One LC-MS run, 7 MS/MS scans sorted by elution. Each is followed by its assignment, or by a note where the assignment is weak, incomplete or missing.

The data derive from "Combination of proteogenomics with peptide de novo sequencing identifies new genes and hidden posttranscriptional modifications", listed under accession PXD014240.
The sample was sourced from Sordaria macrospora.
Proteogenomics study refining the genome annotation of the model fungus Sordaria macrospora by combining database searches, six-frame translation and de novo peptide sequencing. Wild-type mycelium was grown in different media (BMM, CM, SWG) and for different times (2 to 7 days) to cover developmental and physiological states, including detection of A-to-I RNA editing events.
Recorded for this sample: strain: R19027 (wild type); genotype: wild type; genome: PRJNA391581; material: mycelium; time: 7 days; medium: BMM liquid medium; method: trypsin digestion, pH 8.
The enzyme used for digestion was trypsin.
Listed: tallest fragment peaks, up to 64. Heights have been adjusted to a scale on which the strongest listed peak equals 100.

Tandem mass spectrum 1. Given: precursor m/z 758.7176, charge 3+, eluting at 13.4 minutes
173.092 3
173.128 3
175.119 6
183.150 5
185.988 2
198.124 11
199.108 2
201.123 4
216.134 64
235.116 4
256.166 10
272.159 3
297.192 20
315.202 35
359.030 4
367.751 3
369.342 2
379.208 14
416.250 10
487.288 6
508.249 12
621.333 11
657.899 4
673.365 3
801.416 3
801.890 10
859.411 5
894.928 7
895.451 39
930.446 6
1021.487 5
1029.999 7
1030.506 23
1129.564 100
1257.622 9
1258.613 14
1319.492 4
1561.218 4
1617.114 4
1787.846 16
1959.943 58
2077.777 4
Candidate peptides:
- SKVTAANGSTVQ[Deamidated]PHHHLEGFR [fair, 75%]
- SKVTAAN[Deamidated]GSTVQPHHHLEGFR [speculative, 20%]
The fragments leave the site open.
Fragment annotation (top candidate):
173.092 3 internal-TA
173.128 3 internal-VT-28
175.119 6 y1
183.150 5 none
185.988 2 none
198.124 11 b2-18
199.108 2 b2-17
201.123 4 internal-VT
216.134 64 b2
235.116 4 none
256.166 10 none
272.159 3 internal-VTA
297.192 20 b3-18
315.202 35 b3
359.030 4 none
367.751 3 none
369.342 2 none
379.208 14 y3
416.250 10 b4
487.288 6 b5
508.249 12 y4
621.333 11 y5
657.899 4 none
673.365 3 none
801.416 3 none
801.890 10 y14(2+)
859.411 5 none
894.928 7 none
895.451 39 y7
930.446 6 none
1021.487 5 y19-17(2+)
1029.999 7 y19(2+)
1030.506 23 none
1129.564 100 y9
1257.622 9 none
1258.613 14 y10
1319.492 4 none
1561.218 4 none
1617.114 4 none
1787.846 16 y16
1959.943 58 y18
2077.777 4 none

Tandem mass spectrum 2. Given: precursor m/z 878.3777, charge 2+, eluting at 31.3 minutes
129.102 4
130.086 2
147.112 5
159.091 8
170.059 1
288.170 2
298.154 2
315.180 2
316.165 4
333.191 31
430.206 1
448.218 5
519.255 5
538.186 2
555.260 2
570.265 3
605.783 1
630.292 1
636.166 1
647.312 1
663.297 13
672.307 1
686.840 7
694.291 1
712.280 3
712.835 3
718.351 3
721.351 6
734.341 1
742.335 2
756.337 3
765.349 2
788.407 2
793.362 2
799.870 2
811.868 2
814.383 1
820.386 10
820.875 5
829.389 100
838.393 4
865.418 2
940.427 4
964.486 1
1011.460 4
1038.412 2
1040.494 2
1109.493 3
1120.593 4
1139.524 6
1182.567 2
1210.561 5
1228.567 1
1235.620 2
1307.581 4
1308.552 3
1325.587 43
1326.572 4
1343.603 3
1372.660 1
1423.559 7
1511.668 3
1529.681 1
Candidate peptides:
- SES[Phospho]HDRVFAQADWK [good, 95%]
Fragment annotation:
129.102 4 y1-18
130.086 2 y1-17
147.112 5 y1
159.091 8 immonium W
170.059 1 none
288.170 2 none
298.154 2 none
315.180 2 y2-18
316.165 4 y2-17
333.191 31 y2
430.206 1 y3-18
448.218 5 y3
519.255 5 y4
538.186 2 b5-98
555.260 2 none
570.265 3 b10-98(2+)
605.783 1 b11-98(2+)
630.292 1 y5-17
636.166 1 b5
647.312 1 y5
663.297 13 b12-98(2+)
672.307 1 none
686.840 7 y11(2+)
694.291 1 b6-98
712.280 3 b12(2+)
712.835 3 none
718.351 3 y6
721.351 6 y12-98(2+)
734.341 1 none
742.335 2 none
756.337 3 b13-98(2+)
765.349 2 none
788.407 2 none
793.362 2 b7-98
799.870 2 none
811.868 2 none
814.383 1 none
820.386 10 none
820.875 5 none
829.389 100 precursor-98(2+)
838.393 4 none
865.418 2 y7
940.427 4 b8-98
964.486 1 y8
1011.460 4 b9-98
1038.412 2 none
1040.494 2 none
1109.493 3 none
1120.593 4 y9
1139.524 6 b10-98
1182.567 2 none
1210.561 5 b11-98
1228.567 1 none
1235.620 2 y10
1307.581 4 none
1308.552 3 none
1325.587 43 b12-98
1326.572 4 none
1343.603 3 none
1372.660 1 none
1423.559 7 b12
1511.668 3 b13-98
1529.681 1 none

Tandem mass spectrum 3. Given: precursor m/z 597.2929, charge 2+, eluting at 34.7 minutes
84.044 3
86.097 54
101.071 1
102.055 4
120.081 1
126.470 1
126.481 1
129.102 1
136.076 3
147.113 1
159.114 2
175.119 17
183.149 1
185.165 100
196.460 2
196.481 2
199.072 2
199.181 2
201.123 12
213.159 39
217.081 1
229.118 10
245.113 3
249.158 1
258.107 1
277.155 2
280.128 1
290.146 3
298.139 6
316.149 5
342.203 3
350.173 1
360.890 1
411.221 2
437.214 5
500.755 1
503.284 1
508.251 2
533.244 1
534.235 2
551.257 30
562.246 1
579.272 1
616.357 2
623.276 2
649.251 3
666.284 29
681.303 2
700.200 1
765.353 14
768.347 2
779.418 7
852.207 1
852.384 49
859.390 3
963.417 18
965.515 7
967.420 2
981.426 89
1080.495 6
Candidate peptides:
- LVESVDNFDR [firm, 99%]
Fragment annotation:
84.044 3 immonium E-18
86.097 54 immonium L/I
101.071 1 none
102.055 4 immonium E
120.081 1 immonium F
126.470 1 none
126.481 1 none
129.102 1 none
136.076 3 none
147.113 1 none
159.114 2 none
175.119 17 y1
183.149 1 none
185.165 100 a2
196.460 2 none
196.481 2 none
199.072 2 internal-ES-18
199.181 2 none
201.123 12 internal-VE-28
213.159 39 b2
217.081 1 internal-ES
229.118 10 internal-VE
245.113 3 none
249.158 1 none
258.107 1 none
277.155 2 none
280.128 1 none
290.146 3 y2
298.139 6 internal-VES-18
316.149 5 internal-VES
342.203 3 b3
350.173 1 none
360.890 1 none
411.221 2 b4-18
437.214 5 y3
500.755 1 none
503.284 1 none
508.251 2 none
533.244 1 y4-18
534.235 2 y4-17
551.257 30 y4
562.246 1 none
579.272 1 none
616.357 2 none
623.276 2 none
649.251 3 y5-17
666.284 29 y5
681.303 2 none
700.200 1 none
765.353 14 y6
768.347 2 none
779.418 7 none
852.207 1 none
852.384 49 y7
859.390 3 none
963.417 18 y8-18
965.515 7 none
967.420 2 none
981.426 89 y8
1080.495 6 y9

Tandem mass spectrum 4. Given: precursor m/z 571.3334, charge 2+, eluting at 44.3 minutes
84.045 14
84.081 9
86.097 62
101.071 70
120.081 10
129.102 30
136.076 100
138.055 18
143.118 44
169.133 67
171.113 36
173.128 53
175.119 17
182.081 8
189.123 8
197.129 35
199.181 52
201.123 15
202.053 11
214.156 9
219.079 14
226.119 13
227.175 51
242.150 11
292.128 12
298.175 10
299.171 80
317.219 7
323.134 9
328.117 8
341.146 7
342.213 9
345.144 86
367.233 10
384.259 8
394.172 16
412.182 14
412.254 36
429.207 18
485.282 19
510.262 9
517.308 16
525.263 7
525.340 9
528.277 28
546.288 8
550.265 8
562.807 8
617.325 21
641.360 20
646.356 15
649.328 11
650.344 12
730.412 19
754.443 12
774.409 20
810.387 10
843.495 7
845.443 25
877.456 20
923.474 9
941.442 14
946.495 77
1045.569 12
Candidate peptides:
- GLQLIADNKVA [firm, 99%]
Fragment annotation:
84.045 14 immonium Q-17
84.081 9 immonium K-17
86.097 62 immonium L/I
101.071 70 immonium Q
120.081 10 none
129.102 30 none
136.076 100 none
138.055 18 none
143.118 44 a2
169.133 67 none
171.113 36 b2
173.128 53 none
175.119 17 none
182.081 8 none
189.123 8 y2
197.129 35 none
199.181 52 none
201.123 15 none
202.053 11 none
214.156 9 none
219.079 14 none
226.119 13 none
227.175 51 none
242.150 11 none
292.128 12 none
298.175 10 none
299.171 80 b3
317.219 7 y3
323.134 9 none
328.117 8 none
341.146 7 none
342.213 9 internal-NKV
345.144 86 none
367.233 10 none
384.259 8 a4
394.172 16 none
412.182 14 none
412.254 36 b4
429.207 18 internal-ADNK
485.282 19 none
510.262 9 none
517.308 16 none
525.263 7 none
525.340 9 b5
528.277 28 y5-18
546.288 8 y5
550.265 8 none
562.807 8 none
617.325 21 y6
641.360 20 none
646.356 15 none
649.328 11 none
650.344 12 none
730.412 19 y7
754.443 12 none
774.409 20 none
810.387 10 none
843.495 7 y8
845.443 25 none
877.456 20 none
923.474 9 none
941.442 14 none
946.495 77 none
1045.569 12 none

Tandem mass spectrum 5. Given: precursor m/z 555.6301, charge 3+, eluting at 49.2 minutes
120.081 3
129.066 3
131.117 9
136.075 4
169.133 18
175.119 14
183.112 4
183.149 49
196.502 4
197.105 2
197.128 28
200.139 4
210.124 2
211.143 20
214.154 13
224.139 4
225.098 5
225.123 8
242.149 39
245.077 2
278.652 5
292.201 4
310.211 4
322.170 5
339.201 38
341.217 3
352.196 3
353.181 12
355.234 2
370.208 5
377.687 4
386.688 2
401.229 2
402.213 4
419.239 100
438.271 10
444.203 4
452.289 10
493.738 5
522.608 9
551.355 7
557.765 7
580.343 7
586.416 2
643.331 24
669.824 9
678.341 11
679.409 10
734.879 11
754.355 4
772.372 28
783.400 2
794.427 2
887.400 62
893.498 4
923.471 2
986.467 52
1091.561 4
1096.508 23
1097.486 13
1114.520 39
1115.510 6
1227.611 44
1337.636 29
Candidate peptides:
- VPLQIQVDESHPFR [firm, 99%]
Fragment annotation:
120.081 3 immonium F
129.066 3 none
131.117 9 none
136.075 4 none
169.133 18 a2
175.119 14 y1
183.112 4 none
183.149 49 internal-PL-28
196.502 4 none
197.105 2 internal-SH-28
197.128 28 b2
200.139 4 none
210.124 2 y3(2+)
211.143 20 internal-PL
214.154 13 internal-LQ-28
224.139 4 none
225.098 5 internal-SH
225.123 8 none
242.149 39 internal-LQ
245.077 2 internal-DE
278.652 5 y4(2+)
292.201 4 b3-18
310.211 4 b3
322.170 5 y5(2+)
339.201 38 internal-PLQ
341.217 3 internal-IQV
352.196 3 none
353.181 12 none
355.234 2 internal-LQI
370.208 5 internal-QIQ
377.687 4 y6-18(2+)
386.688 2 y6(2+)
401.229 2 y3-18
402.213 4 y3-17
419.239 100 y3
438.271 10 b4
444.203 4 y7(2+)
452.289 10 internal-PLQI
493.738 5 y8(2+)
522.608 9 y13(3+)
551.355 7 b5
557.765 7 y9(2+)
580.343 7 internal-PLQIQ
586.416 2 none
643.331 24 y5
669.824 9 y11-17(2+)
678.341 11 y11(2+)
679.409 10 b6
734.879 11 y12(2+)
754.355 4 y6-18
772.372 28 y6
783.400 2 y13(2+)
794.427 2 none
887.400 62 y7
893.498 4 b8
923.471 2 none
986.467 52 y8
1091.561 4 b10-18
1096.508 23 y9-18
1097.486 13 none
1114.520 39 y9
1115.510 6 none
1227.611 44 y10
1337.636 29 none

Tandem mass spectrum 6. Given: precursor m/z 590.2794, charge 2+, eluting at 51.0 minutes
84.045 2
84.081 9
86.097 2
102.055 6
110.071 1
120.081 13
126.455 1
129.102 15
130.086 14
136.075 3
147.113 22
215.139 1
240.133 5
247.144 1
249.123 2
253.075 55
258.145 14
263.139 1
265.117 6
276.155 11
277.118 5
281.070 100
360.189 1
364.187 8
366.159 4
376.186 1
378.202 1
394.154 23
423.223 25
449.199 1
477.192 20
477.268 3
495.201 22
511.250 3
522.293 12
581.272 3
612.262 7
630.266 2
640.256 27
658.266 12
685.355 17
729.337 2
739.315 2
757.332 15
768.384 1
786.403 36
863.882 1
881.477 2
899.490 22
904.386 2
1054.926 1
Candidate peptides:
- C[Pyro-carbamidomethyl]HLTYVFEK [fair, 75%]
- something unlisted [speculative, 25%]
Fragment annotation:
84.045 2 immonium E-18
84.081 9 immonium K-17
86.097 2 immonium L/I
102.055 6 immonium E
110.071 1 immonium H
120.081 13 immonium F
126.455 1 none
129.102 15 y1-18
130.086 14 y1-17
136.075 3 immonium Y
147.113 22 y1
215.139 1 internal-LT
240.133 5 none
247.144 1 internal-VF
249.123 2 internal-FE-28
253.075 55 a2
258.145 14 y2-18
263.139 1 internal-YV
265.117 6 internal-TY
276.155 11 y2
277.118 5 internal-FE
281.070 100 b2
360.189 1 internal-LTY-18
364.187 8 internal-TYV
366.159 4 a3
376.186 1 internal-VFE
378.202 1 internal-LTY
394.154 23 b3
423.223 25 y3
449.199 1 none
477.192 20 b4-18
477.268 3 internal-LTYV
495.201 22 b4
511.250 3 none
522.293 12 y4
581.272 3 precursor-18(2+)
612.262 7 none
630.266 2 a5
640.256 27 b5-18
658.266 12 b5
685.355 17 y5
729.337 2 a6
739.315 2 b6-18
757.332 15 b6
768.384 1 none
786.403 36 y6
863.882 1 none
881.477 2 y7-18
899.490 22 y7
904.386 2 none
1054.926 1 none

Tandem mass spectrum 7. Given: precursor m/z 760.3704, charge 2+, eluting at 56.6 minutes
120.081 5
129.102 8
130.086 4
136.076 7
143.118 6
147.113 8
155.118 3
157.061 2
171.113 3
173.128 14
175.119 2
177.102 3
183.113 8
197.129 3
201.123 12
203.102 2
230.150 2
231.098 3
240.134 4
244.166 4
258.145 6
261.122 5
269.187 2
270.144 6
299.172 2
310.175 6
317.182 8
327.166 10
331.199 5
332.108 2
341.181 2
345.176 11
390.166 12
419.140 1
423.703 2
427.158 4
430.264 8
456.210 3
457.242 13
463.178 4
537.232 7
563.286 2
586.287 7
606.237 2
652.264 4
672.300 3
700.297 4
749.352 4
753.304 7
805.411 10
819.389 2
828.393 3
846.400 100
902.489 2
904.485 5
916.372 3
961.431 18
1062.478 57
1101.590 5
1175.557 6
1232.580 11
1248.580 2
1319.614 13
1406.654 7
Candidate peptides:
- LSSGITDPYEFYK [firm, 99%]
Fragment annotation:
120.081 5 immonium F
129.102 8 y1-18
130.086 4 y1-17
136.076 7 immonium Y
143.118 6 internal-GI-28
147.113 8 y1
155.118 3 none
157.061 2 none
171.113 3 internal-GI
173.128 14 a2
175.119 2 none
177.102 3 none
183.113 8 b2-18
197.129 3 none
201.123 12 b2
203.102 2 none
230.150 2 none
231.098 3 none
240.134 4 internal-SGI-18
244.166 4 none
258.145 6 internal-SGI
261.122 5 internal-PY
269.187 2 none
270.144 6 b3-18
299.172 2 none
310.175 6 y2
317.182 8 a4
327.166 10 b4-18
331.199 5 none
332.108 2 none
341.181 2 none
345.176 11 b4
390.166 12 internal-PYE
419.140 1 none
423.703 2 y6(2+)
427.158 4 none
430.264 8 none
456.210 3 none
457.242 13 y3
463.178 4 none
537.232 7 internal-PYEF
563.286 2 none
586.287 7 y4
606.237 2 none
652.264 4 none
672.300 3 none
700.297 4 internal-PYEFY
749.352 4 y5
753.304 7 none
805.411 10 none
819.389 2 none
828.393 3 y6-18
846.400 100 y6
902.489 2 none
904.485 5 none
916.372 3 none
961.431 18 y7
1062.478 57 y8
1101.590 5 none
1175.557 6 y9
1232.580 11 y10
1248.580 2 none
1319.614 13 y11
1406.654 7 y12